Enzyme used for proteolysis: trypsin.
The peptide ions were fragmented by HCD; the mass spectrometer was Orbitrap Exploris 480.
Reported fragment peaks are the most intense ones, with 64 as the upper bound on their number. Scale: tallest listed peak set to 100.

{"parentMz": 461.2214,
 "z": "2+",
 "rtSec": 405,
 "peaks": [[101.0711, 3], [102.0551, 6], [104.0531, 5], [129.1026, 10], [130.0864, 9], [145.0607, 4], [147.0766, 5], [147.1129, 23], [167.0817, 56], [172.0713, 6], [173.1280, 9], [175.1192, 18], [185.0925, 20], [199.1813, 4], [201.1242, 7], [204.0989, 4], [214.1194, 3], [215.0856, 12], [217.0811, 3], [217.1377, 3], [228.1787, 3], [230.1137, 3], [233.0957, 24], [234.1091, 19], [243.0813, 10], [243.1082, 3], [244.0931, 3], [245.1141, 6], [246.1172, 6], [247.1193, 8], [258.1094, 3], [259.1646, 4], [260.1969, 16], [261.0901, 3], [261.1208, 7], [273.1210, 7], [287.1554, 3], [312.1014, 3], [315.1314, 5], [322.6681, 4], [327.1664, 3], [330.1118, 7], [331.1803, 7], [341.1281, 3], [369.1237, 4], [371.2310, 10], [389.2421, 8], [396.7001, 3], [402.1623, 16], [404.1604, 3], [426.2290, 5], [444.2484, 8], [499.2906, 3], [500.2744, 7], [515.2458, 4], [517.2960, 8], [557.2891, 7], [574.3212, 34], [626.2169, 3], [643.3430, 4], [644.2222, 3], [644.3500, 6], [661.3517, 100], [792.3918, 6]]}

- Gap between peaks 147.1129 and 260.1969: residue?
  The peaks are 113.0840 apart, matching leucine or isoleucine (L/I) with residue mass 113.0841.

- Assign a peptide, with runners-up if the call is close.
  * EMSGQEIK - very strong, 99%

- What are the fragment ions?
  immonium Q at 101.0711, a1 at 102.0551, immonium M at 104.0531, y1-H2O at 129.1026, y1-NH3 at 130.0864, internal-SG at 145.0607, y1 at 147.1129, internal-QE-CO at 230.1137, a2 at 233.0957, b2-H2O at 243.0813, internal-QE at 258.1094, y2 at 260.1969, b2 at 261.0901, internal-SGQ at 273.1210, internal-GQE at 315.1314, y6-NH3++ at 322.6681, b3-H2O at 330.1118, y6++ at 331.1803, y3-H2O at 371.2310, y3 at 389.2421, y7++ at 396.7001, internal-SGQE at 402.1623, internal-MSGQ at 404.1604, y4-H2O at 499.2906, y4-NH3 at 500.2744, y4 at 517.2960, y5-NH3 at 557.2891, y5 at 574.3212, y6-H2O at 643.3430, y6 at 661.3517, y7 at 792.3918